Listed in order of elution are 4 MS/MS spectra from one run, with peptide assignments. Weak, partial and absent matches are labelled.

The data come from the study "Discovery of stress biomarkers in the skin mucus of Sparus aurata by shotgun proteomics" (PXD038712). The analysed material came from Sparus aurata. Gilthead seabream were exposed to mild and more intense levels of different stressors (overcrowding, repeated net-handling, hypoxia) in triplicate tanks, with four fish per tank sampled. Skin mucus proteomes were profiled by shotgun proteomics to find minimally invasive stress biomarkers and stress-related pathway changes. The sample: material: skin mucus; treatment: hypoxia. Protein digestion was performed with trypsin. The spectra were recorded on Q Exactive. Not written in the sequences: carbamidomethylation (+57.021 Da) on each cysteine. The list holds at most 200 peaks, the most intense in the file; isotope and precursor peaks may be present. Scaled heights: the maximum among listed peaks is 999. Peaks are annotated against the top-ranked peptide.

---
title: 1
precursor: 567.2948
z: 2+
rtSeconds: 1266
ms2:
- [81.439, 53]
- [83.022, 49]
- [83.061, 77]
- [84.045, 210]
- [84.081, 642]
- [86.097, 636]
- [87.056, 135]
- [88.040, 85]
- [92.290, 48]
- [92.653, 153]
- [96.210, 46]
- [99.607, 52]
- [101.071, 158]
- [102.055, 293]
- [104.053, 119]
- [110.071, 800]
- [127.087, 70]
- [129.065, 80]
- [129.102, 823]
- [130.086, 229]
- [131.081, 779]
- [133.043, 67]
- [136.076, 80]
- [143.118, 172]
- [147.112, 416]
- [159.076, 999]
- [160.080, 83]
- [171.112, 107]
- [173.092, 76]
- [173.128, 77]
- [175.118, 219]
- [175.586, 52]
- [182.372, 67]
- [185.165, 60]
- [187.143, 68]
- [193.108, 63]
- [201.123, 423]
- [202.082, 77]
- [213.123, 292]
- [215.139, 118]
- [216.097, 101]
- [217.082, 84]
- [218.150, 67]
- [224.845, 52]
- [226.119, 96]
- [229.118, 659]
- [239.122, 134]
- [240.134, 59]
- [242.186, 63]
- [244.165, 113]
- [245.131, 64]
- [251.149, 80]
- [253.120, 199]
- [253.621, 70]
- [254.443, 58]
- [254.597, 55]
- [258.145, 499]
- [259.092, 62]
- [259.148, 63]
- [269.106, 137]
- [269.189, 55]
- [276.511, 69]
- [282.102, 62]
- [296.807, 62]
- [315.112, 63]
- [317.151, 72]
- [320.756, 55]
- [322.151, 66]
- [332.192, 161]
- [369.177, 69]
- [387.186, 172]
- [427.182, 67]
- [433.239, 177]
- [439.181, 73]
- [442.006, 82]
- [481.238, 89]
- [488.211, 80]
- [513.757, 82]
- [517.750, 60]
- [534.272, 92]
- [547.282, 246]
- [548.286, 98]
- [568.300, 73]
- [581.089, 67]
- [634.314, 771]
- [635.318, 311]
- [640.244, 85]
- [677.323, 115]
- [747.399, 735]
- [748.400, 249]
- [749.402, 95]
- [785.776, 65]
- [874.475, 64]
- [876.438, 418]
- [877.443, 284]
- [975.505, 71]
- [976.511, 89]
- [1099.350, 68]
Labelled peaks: b2 159.076, y1-18 129.102, a2 131.081, y6 634.314, y7 747.399, internal VE 229.118, immonium K-17 84.081, immonium L/I 86.097, b3 258.145, y2-17 201.123, y8 876.438, y1 147.112, y6 M+1 635.318, immonium E 102.055, y8 M+1 877.443, y7 M+1 748.400, y5 547.282, y1-17 130.086, immonium E-18 84.045, y4 433.239, internal AV-28 143.118, b4 387.186, y3 332.192, immonium N 87.056, internal AV 171.112, internal NT 216.097, y5 M+1 548.286, y7 M+2 749.402, b2 M+1 160.080, internal SN 202.082, y9 975.505, b4-18 369.177, y2 218.150, b3 M+1 259.148, b3-18 240.134
ID: SAVELSNTNAK
Match probability: 99%
Modified residues: none; Elemental formula: C46H80N14O19; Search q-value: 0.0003

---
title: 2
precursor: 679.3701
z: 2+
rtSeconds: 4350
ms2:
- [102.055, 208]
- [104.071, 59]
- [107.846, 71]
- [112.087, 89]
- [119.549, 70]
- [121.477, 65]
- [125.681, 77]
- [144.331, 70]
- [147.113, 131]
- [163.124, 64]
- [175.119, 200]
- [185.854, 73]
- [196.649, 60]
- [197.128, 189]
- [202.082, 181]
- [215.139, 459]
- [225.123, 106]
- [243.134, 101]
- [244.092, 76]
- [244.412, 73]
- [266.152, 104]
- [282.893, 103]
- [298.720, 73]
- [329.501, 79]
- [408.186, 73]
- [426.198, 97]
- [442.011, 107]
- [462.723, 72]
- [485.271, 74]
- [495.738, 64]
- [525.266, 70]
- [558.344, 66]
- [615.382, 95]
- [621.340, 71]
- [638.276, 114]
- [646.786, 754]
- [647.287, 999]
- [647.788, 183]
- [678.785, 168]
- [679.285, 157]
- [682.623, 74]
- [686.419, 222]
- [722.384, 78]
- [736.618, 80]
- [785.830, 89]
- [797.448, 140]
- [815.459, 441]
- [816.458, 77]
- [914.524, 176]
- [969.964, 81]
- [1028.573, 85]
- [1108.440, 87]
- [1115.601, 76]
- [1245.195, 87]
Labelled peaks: a2 215.139, y7 815.459, y6 686.419, a1 102.055, y8 914.524, y7-18 797.448, y1 147.113, b2-18 225.123, b2 243.134, b4-18 426.198, y5 615.382, y9 1028.573, y7 M+1 816.458, y10 1115.601, y4-17 485.271, b5-18 525.266
ID: ELSNVEALQNLK
Match probability: 99%
Modified residues: none; Elemental formula: C58H100N16O21; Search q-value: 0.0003

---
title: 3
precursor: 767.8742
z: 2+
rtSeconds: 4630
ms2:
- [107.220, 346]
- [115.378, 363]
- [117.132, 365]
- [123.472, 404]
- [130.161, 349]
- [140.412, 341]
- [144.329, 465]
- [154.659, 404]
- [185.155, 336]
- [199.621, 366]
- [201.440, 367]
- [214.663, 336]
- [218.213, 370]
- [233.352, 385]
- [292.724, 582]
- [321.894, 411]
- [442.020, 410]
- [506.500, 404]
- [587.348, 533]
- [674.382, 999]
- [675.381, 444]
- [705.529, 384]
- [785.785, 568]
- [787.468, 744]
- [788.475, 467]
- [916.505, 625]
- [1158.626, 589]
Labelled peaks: y6 674.382, y7 787.468, y8 916.505, y5 587.348, y7 M+1 788.475, y6 M+1 675.381
ID: LAGDDM[+15.9949]EISAVELR
Match probability: 90%
Modified residues: oxidation on M6; Elemental formula: C63H107N17O25S; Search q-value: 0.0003

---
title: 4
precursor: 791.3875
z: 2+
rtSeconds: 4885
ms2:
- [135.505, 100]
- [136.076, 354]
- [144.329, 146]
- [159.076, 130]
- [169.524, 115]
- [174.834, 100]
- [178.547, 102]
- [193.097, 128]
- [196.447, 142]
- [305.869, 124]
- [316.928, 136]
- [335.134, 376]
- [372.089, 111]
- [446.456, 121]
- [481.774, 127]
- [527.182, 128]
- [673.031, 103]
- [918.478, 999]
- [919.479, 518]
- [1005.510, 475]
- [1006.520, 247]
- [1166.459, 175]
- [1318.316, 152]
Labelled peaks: y9 918.478, y9 M+1 919.479, y10 1005.510, b3 335.134, immonium Y 136.076, y10 M+1 1006.520
ID: NGYELSPAAAANFTR
Match probability: 60%